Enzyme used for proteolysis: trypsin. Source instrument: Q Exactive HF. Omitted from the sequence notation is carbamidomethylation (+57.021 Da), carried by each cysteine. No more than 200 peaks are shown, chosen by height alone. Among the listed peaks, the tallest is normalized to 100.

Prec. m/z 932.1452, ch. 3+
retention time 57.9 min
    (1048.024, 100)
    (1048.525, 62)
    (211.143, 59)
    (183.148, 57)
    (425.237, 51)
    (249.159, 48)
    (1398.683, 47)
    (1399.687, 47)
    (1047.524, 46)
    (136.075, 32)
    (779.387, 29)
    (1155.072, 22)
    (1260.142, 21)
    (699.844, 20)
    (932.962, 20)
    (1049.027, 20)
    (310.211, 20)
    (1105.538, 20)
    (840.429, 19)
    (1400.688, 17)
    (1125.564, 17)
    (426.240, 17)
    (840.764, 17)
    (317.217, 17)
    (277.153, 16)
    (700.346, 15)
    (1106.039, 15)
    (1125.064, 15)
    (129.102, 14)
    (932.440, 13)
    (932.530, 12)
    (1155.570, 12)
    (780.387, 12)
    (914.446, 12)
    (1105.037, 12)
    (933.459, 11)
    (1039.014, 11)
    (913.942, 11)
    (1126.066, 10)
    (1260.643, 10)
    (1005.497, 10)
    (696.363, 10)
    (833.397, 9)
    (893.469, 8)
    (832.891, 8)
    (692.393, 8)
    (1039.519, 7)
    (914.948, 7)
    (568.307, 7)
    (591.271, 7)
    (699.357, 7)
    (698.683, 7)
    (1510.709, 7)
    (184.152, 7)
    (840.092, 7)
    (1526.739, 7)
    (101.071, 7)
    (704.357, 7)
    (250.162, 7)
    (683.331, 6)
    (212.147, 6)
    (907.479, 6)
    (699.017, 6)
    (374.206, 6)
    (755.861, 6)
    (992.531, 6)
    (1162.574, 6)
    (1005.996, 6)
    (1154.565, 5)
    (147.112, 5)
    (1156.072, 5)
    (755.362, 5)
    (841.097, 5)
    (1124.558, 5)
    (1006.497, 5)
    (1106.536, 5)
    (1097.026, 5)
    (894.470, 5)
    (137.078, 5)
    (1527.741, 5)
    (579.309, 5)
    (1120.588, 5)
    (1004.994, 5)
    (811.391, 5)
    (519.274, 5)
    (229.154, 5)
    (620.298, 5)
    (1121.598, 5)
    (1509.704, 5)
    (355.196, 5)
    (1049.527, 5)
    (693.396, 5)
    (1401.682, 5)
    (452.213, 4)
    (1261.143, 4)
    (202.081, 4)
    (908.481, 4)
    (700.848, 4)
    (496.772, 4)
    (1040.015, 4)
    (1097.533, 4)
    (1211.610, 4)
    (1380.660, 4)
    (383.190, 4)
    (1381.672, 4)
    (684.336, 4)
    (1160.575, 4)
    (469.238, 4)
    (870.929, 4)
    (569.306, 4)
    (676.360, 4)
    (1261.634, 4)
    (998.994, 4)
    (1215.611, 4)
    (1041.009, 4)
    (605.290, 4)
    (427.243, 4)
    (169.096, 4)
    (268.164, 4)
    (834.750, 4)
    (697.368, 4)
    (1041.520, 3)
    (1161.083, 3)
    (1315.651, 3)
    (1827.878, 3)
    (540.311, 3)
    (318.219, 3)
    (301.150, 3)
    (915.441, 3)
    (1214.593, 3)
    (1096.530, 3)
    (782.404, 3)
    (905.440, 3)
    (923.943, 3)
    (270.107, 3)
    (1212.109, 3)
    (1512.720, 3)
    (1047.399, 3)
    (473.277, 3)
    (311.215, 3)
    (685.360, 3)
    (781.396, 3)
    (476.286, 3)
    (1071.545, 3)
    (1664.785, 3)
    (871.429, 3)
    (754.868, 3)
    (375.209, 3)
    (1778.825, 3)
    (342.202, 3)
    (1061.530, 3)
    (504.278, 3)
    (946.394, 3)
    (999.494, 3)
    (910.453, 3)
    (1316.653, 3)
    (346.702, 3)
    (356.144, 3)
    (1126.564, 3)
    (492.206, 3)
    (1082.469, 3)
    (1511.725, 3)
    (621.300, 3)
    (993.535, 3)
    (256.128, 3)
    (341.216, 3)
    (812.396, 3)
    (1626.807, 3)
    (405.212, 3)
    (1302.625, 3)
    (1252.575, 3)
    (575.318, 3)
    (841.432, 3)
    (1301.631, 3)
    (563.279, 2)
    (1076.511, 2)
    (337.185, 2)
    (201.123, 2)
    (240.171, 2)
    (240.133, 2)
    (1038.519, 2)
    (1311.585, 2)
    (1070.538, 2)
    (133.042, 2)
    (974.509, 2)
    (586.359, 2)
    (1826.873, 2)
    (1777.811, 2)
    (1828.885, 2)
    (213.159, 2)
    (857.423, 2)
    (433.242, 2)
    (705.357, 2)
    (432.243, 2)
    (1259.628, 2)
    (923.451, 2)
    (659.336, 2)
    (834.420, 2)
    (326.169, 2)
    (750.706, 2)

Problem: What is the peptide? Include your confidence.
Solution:
1) YIPIVDPGISNVQPSGSYKPYSDGLK, very high, 99%

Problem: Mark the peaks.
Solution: 101.071 (imm Q); 129.102 (y1-H2O); 136.075 (imm Y); 137.078 (imm Y iso1); 147.112 (y1); 249.159 (a2); 250.162 (a2 iso1); 268.164 (internal-PGI); 270.107 (internal-DPG); 277.153 (b2); 301.150 (internal-SNV); 310.211 (internal-PIV); 311.215 (internal-PIV iso1); 317.217 (y3); 318.219 (y3 iso1); 355.196 (internal-PGIS); 374.206 (b3); 375.209 (b3 iso1); 383.190 (internal-DPGI); 425.237 (internal-PIVD); 426.240 (internal-PIVD iso1); 427.243 (internal-PIVD iso2); 432.243 (y4); 469.238 (internal-PGISN); 492.206 (internal-PSGSY); 519.274 (y5); 568.307 (internal-PGISNV); 569.306 (internal-PGISNV iso1); 579.309 (internal-PIVDPG); 586.359 (b5); 620.298 (internal-PSGSYK); 621.300 (internal-PSGSYK iso1); 699.844 (y13²⁺); 700.346 (y13²⁺ iso1); 700.848 (y13²⁺ iso2); 754.868 (y14-H2O²⁺); 755.362 (y14-NH3²⁺); 755.861 (y14-NH3²⁺ iso1); 779.387 (y7); 780.387 (y7 iso1); 781.396 (y7 iso2); 840.092 (y24³⁺); 840.429 (y24³⁺ iso1); 840.764 (y24³⁺ iso2); 841.097 (y24³⁺ iso3); 905.440 (y17-NH3²⁺); 907.479 (y8); 908.481 (y8 iso1); 913.942 (y17²⁺); 914.446 (y17²⁺ iso1); 914.948 (y17²⁺ iso2); 915.441 (y17²⁺ iso3); 998.994 (y19²⁺); 999.494 (y19²⁺ iso1); 1038.519 (y20-H2O²⁺); 1039.014 (y20-NH3²⁺); 1039.519 (y20-NH3²⁺ iso1); 1040.015 (y20-NH3²⁺ iso2); 1047.524 (y20²⁺); 1048.024 (y20²⁺ iso1); 1048.525 (y20²⁺ iso2); 1049.027 (y20²⁺ iso3); 1070.538 (y9); 1071.545 (y9 iso1); 1096.530 (y21-NH3²⁺); 1097.026 (y21-NH3²⁺ iso1); 1097.533 (y21-NH3²⁺ iso2); 1105.037 (y21²⁺); 1105.538 (y21²⁺ iso1); 1106.039 (y21²⁺ iso2); 1106.536 (y21²⁺ iso3); 1154.565 (y22²⁺); 1214.593 (y11); 1259.628 (y24²⁺); 1301.631 (y12); 1302.625 (y12 iso1); 1315.651 (b25-H2O²⁺); 1380.660 (y13-H2O); 1381.672 (y13-H2O iso1); 1398.683 (y13); 1399.687 (y13 iso1); 1400.688 (y13 iso2); 1401.682 (y13 iso3); 1509.704 (y14-NH3); 1510.709 (y14-NH3 iso1); 1511.725 (y14-NH3 iso2); 1512.720 (y14-NH3 iso3); 1526.739 (y14); 1527.741 (y14 iso1); 1826.873 (y17); 1827.878 (y17 iso1); 1828.885 (y17 iso2)